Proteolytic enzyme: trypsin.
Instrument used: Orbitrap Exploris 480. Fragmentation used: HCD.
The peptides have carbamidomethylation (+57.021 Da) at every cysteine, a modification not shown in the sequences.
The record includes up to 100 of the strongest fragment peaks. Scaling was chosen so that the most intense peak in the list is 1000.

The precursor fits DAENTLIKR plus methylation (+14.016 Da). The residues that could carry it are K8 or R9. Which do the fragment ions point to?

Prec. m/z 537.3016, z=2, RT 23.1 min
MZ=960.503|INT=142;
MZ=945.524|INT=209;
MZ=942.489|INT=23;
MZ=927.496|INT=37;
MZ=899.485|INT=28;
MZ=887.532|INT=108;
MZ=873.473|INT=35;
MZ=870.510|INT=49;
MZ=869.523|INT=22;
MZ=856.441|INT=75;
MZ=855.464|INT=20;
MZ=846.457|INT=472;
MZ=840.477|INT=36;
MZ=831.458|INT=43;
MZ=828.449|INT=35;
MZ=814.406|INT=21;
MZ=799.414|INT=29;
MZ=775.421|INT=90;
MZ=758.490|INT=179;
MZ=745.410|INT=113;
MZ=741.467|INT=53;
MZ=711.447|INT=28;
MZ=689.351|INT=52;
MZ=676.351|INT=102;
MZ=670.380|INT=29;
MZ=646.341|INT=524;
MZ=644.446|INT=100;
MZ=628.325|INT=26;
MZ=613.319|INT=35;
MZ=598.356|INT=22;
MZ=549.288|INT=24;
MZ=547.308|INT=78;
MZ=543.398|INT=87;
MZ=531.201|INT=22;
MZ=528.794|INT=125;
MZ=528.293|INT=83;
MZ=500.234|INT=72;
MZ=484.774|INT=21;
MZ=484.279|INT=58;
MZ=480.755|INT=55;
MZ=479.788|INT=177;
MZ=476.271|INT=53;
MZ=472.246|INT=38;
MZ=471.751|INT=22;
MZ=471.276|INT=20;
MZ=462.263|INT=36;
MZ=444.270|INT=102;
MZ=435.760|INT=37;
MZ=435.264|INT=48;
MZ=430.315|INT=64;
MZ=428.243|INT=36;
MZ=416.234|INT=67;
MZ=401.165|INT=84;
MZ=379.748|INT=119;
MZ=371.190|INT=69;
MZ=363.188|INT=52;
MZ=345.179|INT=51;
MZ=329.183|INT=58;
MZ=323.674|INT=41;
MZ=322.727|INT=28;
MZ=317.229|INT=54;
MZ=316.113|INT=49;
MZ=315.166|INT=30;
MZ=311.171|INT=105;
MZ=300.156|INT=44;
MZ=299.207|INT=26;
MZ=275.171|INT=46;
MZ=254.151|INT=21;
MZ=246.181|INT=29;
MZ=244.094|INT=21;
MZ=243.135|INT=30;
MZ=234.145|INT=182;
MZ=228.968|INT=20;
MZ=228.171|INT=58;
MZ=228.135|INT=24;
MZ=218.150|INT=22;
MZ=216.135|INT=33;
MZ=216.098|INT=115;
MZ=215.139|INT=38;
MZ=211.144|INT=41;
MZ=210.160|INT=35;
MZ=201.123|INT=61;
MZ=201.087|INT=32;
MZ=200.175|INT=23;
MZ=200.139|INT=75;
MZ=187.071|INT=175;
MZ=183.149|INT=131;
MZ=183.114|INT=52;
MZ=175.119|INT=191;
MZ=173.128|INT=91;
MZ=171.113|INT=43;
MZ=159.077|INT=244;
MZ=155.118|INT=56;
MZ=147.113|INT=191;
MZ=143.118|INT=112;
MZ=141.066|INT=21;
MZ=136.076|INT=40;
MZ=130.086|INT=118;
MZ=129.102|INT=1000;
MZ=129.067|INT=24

The answer is K8, corresponding to DAENTLIK[+14.0157]R. Placement on K8 fits y(1) at 175.119 and b(8) at 899.485; placement on R9 does not.

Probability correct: 0.90
Peak assignments:
m/z 159.077: a(2)
m/z 175.119: y(1)
m/z 758.490: y(6)
m/z 479.788: y(8)++
m/z 187.071: b(2)
m/z 528.794: p-NH3++
m/z 379.748: y(6)++
m/z 887.532: y(7)
m/z 311.171: int NTL-H2O
m/z 444.270: y(7)++
m/z 644.446: y(5)
m/z 543.398: y(4)
m/z 528.293: p-H2O++
m/z 430.315: y(3)
m/z 329.183: int NTL
m/z 317.229: y(2)
m/z 741.467: y(6)-NH3
m/z 316.113: b(3)
m/z 870.510: y(7)-NH3
m/z 435.264: y(7)-H2O++
m/z 435.760: y(7)-NH3++
m/z 899.485: b(8)
m/z 322.727: y(5)++
m/z 531.201: b(5)
m/z 869.523: y(7)-H2O
m/z 471.276: y(8)-NH3++